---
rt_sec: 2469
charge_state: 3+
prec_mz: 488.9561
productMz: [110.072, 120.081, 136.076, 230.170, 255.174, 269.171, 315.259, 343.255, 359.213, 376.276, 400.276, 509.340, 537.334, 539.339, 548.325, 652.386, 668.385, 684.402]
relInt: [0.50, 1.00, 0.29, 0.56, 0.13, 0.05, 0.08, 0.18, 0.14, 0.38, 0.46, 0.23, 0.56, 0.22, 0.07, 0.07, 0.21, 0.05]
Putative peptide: (+229.16)-IGHFIEYK(+229.16)
Conf.: 0.99
Elemental formula: C65[13C]8H111N13[15N]2O16
Intensity explained: 92%
Measured neutral mass: 1463.846 Da
Order not shown by the fragments: none
Peak identities: y1+ (376.276), y2+ (539.339), y3+ (668.385), b1+ (343.255), b2+ (400.276), b3+ (537.334), b3++ (269.171), b4+ (684.402), a1+ (315.259), a3+ (509.340), imm. H (110.072), imm. F (120.081), imm. Y (136.076), whole tag (230.170)

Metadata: Species: Danio rerio. Sample details: material: liver; time: 21 days exposure. Digestion protease: trypsin. Spectrometer: Q Exactive.